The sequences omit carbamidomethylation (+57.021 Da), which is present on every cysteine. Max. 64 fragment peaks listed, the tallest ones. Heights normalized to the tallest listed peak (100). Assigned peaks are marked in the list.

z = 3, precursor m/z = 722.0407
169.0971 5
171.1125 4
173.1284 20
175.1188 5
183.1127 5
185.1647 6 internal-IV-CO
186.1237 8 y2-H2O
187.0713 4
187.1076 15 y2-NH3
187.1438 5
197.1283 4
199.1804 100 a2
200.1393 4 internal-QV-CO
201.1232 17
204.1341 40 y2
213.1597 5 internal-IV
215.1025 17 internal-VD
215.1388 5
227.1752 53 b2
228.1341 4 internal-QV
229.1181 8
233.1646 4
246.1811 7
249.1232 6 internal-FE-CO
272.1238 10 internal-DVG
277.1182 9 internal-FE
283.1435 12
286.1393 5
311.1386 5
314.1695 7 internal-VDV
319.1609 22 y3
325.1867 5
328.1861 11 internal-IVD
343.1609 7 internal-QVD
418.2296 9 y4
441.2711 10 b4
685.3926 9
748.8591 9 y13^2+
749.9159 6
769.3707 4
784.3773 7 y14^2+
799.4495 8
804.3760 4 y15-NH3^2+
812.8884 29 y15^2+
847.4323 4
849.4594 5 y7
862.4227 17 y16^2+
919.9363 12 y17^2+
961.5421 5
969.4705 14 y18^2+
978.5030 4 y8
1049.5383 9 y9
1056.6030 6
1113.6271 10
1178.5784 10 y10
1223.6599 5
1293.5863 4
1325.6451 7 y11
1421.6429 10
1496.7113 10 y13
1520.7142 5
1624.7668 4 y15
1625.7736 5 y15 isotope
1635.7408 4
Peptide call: LIVDVGAGNFEAERFQVDGK, probability 0.99
Modified residues: none
Calculated monoisotopic mass: 2163.0960 Da
Backbone bonds with an ion: 14 of 19
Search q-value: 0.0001
Species: Roseburia intestinalis
Measured neutral mass: 2163.100 Da

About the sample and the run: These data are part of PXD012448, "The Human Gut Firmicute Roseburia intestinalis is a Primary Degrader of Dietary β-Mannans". Sample source (organism): Roseburia intestinalis L1-82. Experimental condition: strain: L1-82; genome: PRJNA30005; medium: YCFA with 0.5% glucose; time: mid-exponential phase. The protease here was trypsin. Tandem mass spectra were obtained on Q Exactive by means of HCD fragmentation.